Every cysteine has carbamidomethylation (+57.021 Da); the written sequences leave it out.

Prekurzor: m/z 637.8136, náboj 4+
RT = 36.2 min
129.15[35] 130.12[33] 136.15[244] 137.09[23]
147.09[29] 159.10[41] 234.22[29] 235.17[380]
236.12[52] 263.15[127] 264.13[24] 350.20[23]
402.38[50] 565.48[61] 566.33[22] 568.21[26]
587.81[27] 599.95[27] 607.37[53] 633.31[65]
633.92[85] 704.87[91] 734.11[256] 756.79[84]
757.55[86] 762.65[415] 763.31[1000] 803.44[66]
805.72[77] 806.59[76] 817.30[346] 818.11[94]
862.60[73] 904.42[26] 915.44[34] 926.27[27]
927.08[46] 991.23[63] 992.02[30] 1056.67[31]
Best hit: VYSSMEQLSQHEPKTPVSASGASK (99%)
Mods: none
Chemical formula: C108H174N30O39S
Calculated monoisotopic mass: 2547.2275 Da
Precursor error: -0.9 ppm
Backbone bonds with an ion: 13 of 23
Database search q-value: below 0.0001
Source protein: Microtubule-associated serine/threonine-protein kinase 1 (Mast1, Q9R1L5)
Organism: Mus musculus
Stretches of unproven order: E6-Q7, L8-S9, Q10-E12, P13-K14, P16-V17, S18-A22
Matched peaks:
y1	147.09
y2	234.22
y7	607.37
y9	803.44
y9^2	402.38
y10	904.42
y12^2	565.48
y15^2	762.65
y17^2	862.60
y19^2	991.23
y20^2	1056.67
y20^3	704.87
y21^3	734.11
y23^3	817.30
b2	263.15
b3	350.20
b5	568.21
y1-18	129.15
y22-18^3	756.79
a2	235.17
immonium Y	136.15

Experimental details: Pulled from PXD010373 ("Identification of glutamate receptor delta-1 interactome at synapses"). Origin (species): Mus musculus. Conditions of this sample: strain: Swiss; material: brain synaptic membrane fraction; time: postnatal day 15; extract: immunoprecipitation, on-bead tryptic digest. The protein sample was treated with trypsin for digestion. Acquired on Orbitrap Fusion Lumos with HCD. Expect fragment mass errors of up to 0.5 m/z.